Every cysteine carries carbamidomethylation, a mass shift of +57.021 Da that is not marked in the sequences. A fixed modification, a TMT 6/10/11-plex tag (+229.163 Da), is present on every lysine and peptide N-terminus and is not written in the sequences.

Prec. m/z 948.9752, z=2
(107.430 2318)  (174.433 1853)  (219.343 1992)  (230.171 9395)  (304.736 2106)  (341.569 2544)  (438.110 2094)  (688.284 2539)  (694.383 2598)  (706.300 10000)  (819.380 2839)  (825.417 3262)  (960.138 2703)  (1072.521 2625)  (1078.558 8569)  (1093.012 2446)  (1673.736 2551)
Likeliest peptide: DCNSLPGVMGTCK
Confidence: 90%
Modified residues: only the fixed ones
Molecular formula: C72[13C]8H135N19[15N]2O25S3
Theoretical neutral mass: 1895.9309 Da
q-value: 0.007
From protein: Ephrin type-A receptor 4 (EPHA4, P54764)
Location: 107-119
Protein's organism: Homo sapiens
Measured neutral mass: 1895.936 Da
Order taken from the database: D1-S4, P6-V8, G10-K13
Matched peaks: 694.383 (y4), 825.417 (y5), 1078.558 (y8), 706.300 (b4), 819.380 (b5), 1072.521 (b8), 688.284 (b4-H2O), 230.171 (intact tag)

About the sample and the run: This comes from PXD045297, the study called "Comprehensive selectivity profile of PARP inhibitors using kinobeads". Species of origin: Homo sapiens. Conditions of this sample: material: lysate mix of HEK293, K-562, HepG2 cells and placenta; method: kinobeads pull-down, TMT labelled. The protein sample was treated with trypsin for digestion.